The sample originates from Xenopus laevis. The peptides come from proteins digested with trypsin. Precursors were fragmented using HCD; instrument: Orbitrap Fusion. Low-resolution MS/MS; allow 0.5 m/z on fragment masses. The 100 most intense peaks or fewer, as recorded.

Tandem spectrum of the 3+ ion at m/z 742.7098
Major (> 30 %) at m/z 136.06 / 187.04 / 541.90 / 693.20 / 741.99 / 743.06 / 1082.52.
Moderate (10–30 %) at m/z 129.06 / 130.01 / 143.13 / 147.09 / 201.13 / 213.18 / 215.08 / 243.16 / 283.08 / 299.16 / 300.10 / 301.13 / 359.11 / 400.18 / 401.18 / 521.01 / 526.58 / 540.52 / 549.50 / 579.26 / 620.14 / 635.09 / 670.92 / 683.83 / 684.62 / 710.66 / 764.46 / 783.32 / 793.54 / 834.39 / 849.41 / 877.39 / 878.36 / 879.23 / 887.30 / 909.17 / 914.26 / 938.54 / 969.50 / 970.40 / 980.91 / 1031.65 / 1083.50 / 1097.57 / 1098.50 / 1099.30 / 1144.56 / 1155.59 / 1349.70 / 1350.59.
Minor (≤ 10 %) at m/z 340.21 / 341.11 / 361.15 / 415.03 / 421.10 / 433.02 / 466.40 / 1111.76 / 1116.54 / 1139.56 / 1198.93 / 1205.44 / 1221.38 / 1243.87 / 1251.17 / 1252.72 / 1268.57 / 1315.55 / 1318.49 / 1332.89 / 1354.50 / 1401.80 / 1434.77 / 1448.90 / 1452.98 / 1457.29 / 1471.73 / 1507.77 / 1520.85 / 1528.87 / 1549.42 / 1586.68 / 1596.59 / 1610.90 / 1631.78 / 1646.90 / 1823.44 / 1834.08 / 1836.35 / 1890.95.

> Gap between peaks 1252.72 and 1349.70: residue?
Observed 96.98, residue mass 97.05, matched to proline (P).

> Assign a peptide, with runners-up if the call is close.
GRSTYQALPGLPAMYGYPQR [0.99]

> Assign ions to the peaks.
y3 (400.18), y5 (620.14), y6 (783.32), y9 (1082.52), y9^2 (541.90), y11 (1252.72), y12 (1349.70), b6 (693.20), b7 (764.46), b8 (877.39), b10 (1031.65), b11 (1144.56), b16-NH3 (1646.90), a8 (849.41), b3-H2O or b5^2 (283.08), y7 or b17^2 (914.26), imm(Y) (136.06), y9 isotope (1083.50), y12 isotope (1350.59)

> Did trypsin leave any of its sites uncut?
The count is 1, after R2.

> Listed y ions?
y3, y5, y6, y9, y11 and y12.